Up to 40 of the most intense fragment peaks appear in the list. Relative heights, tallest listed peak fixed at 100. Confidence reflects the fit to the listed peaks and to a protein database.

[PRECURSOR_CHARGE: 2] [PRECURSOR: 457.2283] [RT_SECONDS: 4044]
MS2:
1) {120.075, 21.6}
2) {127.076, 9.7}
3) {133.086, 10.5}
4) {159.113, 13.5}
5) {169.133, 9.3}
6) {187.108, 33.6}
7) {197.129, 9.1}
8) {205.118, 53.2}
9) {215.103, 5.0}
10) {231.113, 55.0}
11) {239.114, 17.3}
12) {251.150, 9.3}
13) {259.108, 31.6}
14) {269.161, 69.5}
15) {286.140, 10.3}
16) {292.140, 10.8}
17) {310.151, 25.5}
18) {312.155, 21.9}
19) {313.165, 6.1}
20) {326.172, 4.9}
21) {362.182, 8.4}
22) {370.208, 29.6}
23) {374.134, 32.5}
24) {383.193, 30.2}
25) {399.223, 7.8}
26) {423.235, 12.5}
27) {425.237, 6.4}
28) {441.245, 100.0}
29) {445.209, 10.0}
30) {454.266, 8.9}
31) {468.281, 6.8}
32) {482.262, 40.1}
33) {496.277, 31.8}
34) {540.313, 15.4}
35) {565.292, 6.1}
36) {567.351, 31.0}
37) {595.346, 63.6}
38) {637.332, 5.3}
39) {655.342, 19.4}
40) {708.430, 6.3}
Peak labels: y2 +HL 269.161, y3 +T 370.208, y4 +A 441.245, y5 +V 540.313, y6 +D 655.342, b2 +(pyro)-QF 259.108, b3 +D 374.134, y2-H2O 251.150, y4-H2O 423.235, y6-H2O 637.332, a2 231.113, DV-CO internal 187.108, DV internal 215.103, TH internal 239.114, DVA internal 286.140, ATH-H2O internal 292.140, ATH internal 310.151
Call: (pyro)-QFDVATHL
Confidence: 0.99
Modified residues: cyclisation to pyroglutamate on the N-terminus; Chemical formula: C42H60N10O13; Precursor error: +8.7 ppm; Bonds covered: 5 of 7; Species: Homo sapiens; Precursor neutral mass: 912.442 Da
Further peaks fit a co-eluting peptide: LPVDAVISV [z=2] - y2 205.118, b4 425.237, b5 496.277, b6 595.346, b7 708.430

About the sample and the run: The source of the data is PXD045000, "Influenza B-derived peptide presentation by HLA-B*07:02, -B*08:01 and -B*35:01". The sample originates from Homo sapiens. Experimental condition: strain: C1R.B*35:01; material: B-lymphoblastoid cells; genotype: transfected with HLA-B*35:01; treatment: uninfected; extract: HLA class I peptides immunopurified with W6/32 antibody; fraction: pool 4. The peptides were not produced by a protease digestion step. MS used: Q Exactive.